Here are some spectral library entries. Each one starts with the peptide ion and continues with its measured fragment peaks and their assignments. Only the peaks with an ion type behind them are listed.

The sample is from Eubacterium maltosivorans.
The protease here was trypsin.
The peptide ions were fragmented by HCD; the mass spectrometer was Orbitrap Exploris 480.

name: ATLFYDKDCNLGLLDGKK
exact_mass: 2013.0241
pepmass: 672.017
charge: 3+
120.081: 18 Imm-F
129.102: 45 y1-H2O
136.075: 18 Imm-Y
145.097: 33 a2
147.113: 14 y1
155.082: 8 b2-H2O
173.092: 41 b2
186.124: 15 internal-GK
229.118: 8 internal-LD
233.164: 17 internal-LF-CO
244.128: 9 internal-DK
261.161: 13 internal-LF
268.165: 69 b3-H2O
332.228: 35 y3
447.255: 29 y4
560.340: 41 y5
652.354: 26 y12++
709.870: 36 y13++
730.442: 77 y7
782.888: 24 y14-NH3++
791.400: 56 y14++
843.536: 12 y8
856.424: 13 y15-NH3++
864.934: 79 y15++
865.438: 100 y15++ iso1
921.475: 29 y16++
921.977: 51 y16++ iso1
1057.456: 13 b9
1060.567: 12 y10
1171.505: 21 b10
1175.619: 26 y11
ID confidence: almost certain

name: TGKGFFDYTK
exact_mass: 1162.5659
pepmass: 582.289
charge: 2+
101.108: 3 Imm-K
120.081: 6 Imm-F
129.102: 100 y1-H2O
130.087: 11 y1-NH3
131.081: 5 a2
136.076: 15 Imm-Y
147.113: 19 y1
159.077: 5 b2
186.123: 26 internal-GK
205.098: 3 internal-GF
230.150: 5 y2-H2O
248.160: 20 y2
269.160: 4 b3-H2O
287.172: 5 b3
344.194: 11 b4
411.223: 21 y3
467.193: 6 internal-GFFD
491.263: 5 b5
494.255: 3 y8-H2O++
494.746: 5 y8-NH3++
503.255: 29 y8++
526.248: 10 y4
531.767: 21 y9++
573.287: 11 precursor-H2O++
638.336: 3 b6
673.320: 15 y5
753.353: 13 b7
820.385: 12 y6
859.397: 8 y7-H2O
877.407: 82 y7
916.427: 8 b8
999.459: 3 b9-H2O
1005.512: 7 y8
1062.527: 3 y9
ID confidence: almost certain

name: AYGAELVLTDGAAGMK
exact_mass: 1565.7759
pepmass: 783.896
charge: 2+
129.102: 31 y1-H2O
136.076: 49 Imm-Y
207.112: 26 a2
258.108: 21 internal-GAE
292.129: 27 b3
335.173: 27 y3
534.270: 26 y6
649.294: 30 y7
750.344: 52 y8
863.431: 100 y9
962.502: 62 y10
1075.584: 32 y11
1204.619: 15 y12
1332.675: 27 y14
ID confidence: almost certain